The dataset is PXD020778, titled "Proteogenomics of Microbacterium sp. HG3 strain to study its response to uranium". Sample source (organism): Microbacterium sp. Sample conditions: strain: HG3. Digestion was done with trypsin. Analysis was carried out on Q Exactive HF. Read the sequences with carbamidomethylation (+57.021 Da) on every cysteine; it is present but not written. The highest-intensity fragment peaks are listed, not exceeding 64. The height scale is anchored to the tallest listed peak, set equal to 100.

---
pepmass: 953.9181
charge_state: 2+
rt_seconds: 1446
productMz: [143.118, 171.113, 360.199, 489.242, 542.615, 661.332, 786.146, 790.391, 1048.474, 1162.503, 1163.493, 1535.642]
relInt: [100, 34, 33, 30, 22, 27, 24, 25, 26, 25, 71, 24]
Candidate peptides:
- AVSDGSDLDEEQTAEANR (90%)
Modifications: none
Elemental formula: C74H119N23O36
Precursor mass error: +1.5 ppm
Matched intensity: 57%
Backbone bonds with an ion: 5 of 17
Order not shown by the fragments: A1-V2, S3-L8, D9-Q12, T13-A14, A16-R18
Marked peaks:
- y_3, 360.199
- y_4, 489.242
- y_6, 661.332
- y_10, 1162.503
- b_2, 171.113
- a_2, 143.118